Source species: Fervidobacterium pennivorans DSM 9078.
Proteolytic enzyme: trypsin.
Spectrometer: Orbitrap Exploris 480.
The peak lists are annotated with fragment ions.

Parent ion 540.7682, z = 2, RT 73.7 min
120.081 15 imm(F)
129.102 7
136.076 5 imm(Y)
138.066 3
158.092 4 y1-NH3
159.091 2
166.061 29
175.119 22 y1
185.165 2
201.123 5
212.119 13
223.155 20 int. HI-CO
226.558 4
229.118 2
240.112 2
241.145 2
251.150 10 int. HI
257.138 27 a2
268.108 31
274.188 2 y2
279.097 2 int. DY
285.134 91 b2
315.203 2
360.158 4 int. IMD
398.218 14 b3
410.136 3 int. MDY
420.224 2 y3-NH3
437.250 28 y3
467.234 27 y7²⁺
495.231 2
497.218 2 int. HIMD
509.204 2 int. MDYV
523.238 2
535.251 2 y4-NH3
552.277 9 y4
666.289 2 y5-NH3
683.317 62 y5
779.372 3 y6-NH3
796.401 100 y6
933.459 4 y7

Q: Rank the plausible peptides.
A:
- FHIMDYVR (99%)

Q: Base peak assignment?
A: m/z 796.401, ion y6, the last 6 residues (IMDYVR), charge 1+.

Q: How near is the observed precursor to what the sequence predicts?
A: Using the theoretical m/z of 540.7684, one obtains an error of -0.4 ppm.

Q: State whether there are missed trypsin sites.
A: The peptide contains none.

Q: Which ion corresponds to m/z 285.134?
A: The peak at m/z 285.134 is b2: the first 2 residues (FH), charge 1+.